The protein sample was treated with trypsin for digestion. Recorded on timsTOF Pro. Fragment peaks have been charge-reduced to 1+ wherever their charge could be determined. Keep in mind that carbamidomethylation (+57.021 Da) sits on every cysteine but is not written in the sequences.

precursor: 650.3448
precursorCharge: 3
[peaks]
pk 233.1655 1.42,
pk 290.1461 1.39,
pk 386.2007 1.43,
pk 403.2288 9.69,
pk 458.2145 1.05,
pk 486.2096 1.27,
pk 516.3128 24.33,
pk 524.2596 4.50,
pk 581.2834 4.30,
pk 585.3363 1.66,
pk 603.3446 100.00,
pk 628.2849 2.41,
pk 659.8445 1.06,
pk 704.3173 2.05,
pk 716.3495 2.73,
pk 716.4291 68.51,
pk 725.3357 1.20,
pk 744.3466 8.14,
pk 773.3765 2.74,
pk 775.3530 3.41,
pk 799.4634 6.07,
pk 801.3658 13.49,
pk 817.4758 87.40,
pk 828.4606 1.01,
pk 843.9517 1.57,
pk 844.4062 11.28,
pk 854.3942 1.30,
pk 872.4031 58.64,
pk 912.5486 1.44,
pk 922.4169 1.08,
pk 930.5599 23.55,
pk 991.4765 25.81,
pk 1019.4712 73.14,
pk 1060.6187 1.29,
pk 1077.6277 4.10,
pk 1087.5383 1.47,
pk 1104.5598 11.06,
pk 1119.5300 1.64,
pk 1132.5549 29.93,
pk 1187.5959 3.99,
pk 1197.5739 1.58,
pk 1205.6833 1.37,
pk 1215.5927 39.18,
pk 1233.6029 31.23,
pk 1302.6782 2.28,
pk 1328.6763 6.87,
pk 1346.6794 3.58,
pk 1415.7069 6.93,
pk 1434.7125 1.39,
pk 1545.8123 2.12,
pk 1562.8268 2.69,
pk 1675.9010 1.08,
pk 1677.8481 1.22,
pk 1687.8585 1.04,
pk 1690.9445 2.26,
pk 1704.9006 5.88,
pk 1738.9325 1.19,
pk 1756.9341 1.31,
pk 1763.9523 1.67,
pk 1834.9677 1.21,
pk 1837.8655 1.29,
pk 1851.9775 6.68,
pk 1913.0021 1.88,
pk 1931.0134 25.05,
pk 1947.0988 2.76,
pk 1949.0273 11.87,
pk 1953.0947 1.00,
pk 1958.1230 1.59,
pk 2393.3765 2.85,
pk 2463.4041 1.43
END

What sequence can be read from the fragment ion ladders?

Converting the precursor at m/z 650.3448 (3+) to neutral mass gives 1948.013 Da.

Start at 19.018 (water plus a proton) and follow the y series from the C-terminus:
y2 290.1461: +271.1283 = maybe D + R; order not shown
y3 403.2288: +113.0827 = L/I
y4 516.3128: +113.0840 = L/I
y5 603.3446: +87.0318 = S
y6 716.4291: +113.0845 = L/I
y7 817.4758: +101.0467 = T
y8 930.5599: +113.0841 = L/I
y9 1077.6277: +147.0678 = F
y? 1205.6833: +128.0556 = maybe Q, or A + G; order not shown
y? 1562.8268: +357.1435 = residues left unassigned
y? 1704.9006: +142.0738 = perhaps A + A
y? 1851.9775: +147.0769 = F
From the last y ion up to MH+: 97.04 = P

From the N-terminus, the b series, with one proton (1.007) as its origin:
b? 524.2596: +523.2523 = residues left unassigned
b? 581.2834: +57.0238 = G
b? 744.3466: +163.0632 = Y
b? 801.3658: +57.0192 = G
b? 872.4031: +71.0373 = A
b? 1019.4712: +147.0681 = F
b? 1132.5549: +113.0837 = L/I
b? 1233.6029: +101.0480 = T
b? 1346.6794: +113.0765 = L/I

Across the two ladders, b 524.2596 to the complement of y 1562.8268: 137.06 = H

These steps get as far as PF[gap 142.0738]HGYGAFLTLSLL[gap 271.1283], leaving the gaps open. Mass does not tell L from I, so L stands for either.

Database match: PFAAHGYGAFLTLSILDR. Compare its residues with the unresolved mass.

- AA: calculated 142.074, observed 142.0738
- DR: calculated 271.128, observed 271.1283
The whole peptide comes to 1948.021 Da, against 1948.013 measured.

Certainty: 99%
Assignments: 290.1461 = y2; 386.2007 = y3-NH3; 403.2288 = y3; 516.3128 = y4; 524.2596 = b5; 581.2834 = b6; 585.3363 = y5-H2O; 603.3446 = y5; 716.3495 = a7; 716.4291 = y6; 744.3466 = b7; 773.3765 = a8; 799.4634 = y7-H2O; 801.3658 = b8; 817.4758 = y7; 843.9517 = y16-H2O++; 844.4062 = a9; 854.3942 = b9-H2O; 872.4031 = b9; 912.5486 = y8-H2O; 930.5599 = y8; 991.4765 = a10; 1019.4712 = b10; 1077.6277 = y9; 1104.5598 = a11; 1132.5549 = b11; 1205.6833 = y11; 1215.5927 = b12-H2O; 1233.6029 = b12; 1328.6763 = b13-H2O; 1346.6794 = b13; 1415.7069 = b14-H2O; 1545.8123 = y14-NH3; 1562.8268 = y14; 1704.9006 = y16; 1851.9775 = y17; 1949.0273 = parent